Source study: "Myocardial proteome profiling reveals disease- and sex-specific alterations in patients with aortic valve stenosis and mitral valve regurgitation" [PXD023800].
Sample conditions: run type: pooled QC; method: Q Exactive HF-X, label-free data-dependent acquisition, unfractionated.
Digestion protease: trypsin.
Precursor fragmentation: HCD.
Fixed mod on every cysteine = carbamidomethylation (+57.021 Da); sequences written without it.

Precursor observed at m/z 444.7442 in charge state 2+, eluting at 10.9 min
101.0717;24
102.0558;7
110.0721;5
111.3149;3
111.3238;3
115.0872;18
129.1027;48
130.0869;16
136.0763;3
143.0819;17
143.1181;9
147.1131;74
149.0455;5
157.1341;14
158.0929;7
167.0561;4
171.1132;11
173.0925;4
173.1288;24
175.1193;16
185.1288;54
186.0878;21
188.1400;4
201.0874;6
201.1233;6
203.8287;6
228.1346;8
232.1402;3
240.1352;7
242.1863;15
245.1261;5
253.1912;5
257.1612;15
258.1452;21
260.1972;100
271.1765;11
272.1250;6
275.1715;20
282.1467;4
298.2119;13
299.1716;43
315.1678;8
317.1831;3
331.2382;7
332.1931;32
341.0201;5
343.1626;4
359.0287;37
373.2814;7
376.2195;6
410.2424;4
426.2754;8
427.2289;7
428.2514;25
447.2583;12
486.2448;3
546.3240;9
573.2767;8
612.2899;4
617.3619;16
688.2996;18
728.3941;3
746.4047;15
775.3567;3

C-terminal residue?
Lysine [K].

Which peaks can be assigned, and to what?
y1 +K = 147.1131; y3 +GA = 275.1715; y4 +T = 376.2195; y5 +A = 447.2583; y6 +V = 546.3240; y7 +A = 617.3619; y8 +E = 746.4047; b2 +AA = 143.0819; b3 +E = 272.1250; b4 +A = 343.1626; y1-H2O = 129.1027; y1-NH3 = 130.0869; y2-NH3 = 201.1233; y3-H2O = 257.1612; y3-NH3 = 258.1452; y8-H2O = 728.3941; a2 = 115.0872; a4 = 315.1678; imm. E = 102.0558

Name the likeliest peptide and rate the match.
AAEAVATGAK, 99%

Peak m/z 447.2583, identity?
Peak m/z 447.2583 -> y5: the last 5 residues (ATGAK), charge 1+.

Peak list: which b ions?
b2, b3 and b4.

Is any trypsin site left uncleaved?
No site was missed.

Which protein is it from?
Titin (TTN, Q8WZ42), residues 405 to 414.